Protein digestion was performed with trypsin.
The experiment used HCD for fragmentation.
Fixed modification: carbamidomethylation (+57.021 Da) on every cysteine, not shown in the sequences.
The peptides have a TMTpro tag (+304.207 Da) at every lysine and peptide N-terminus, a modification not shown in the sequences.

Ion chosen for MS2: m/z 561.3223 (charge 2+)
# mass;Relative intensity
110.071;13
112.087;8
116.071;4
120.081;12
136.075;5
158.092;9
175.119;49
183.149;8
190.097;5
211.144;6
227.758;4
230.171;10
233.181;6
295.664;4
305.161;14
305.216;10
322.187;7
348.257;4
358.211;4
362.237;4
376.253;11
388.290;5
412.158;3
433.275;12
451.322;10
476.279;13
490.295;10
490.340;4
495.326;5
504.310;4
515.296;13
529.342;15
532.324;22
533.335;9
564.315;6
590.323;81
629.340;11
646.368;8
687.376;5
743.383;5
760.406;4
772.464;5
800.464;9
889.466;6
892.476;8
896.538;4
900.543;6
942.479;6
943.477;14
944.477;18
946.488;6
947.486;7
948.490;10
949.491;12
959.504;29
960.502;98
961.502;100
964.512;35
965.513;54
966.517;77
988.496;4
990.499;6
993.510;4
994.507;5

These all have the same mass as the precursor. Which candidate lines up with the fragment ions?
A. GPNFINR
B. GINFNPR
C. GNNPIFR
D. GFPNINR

Pick C, GNNPIFR.

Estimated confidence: 0.99
Fragment assignments:
112.087,Imm-R-NH3
120.081,Imm-F
158.092,y_1-NH3
175.119,y_1
305.161,y_2-NH3
305.216,intact tag
322.187,y_2
358.211,internal PIF
362.237,b_1
476.279,b_2
515.296,y_4-NH3
532.324,y_4
590.323,b_3
629.340,y_5-NH3
646.368,y_5
687.376,b_4
743.383,y_6-NH3
760.406,y_6
772.464,a_5
800.464,b_5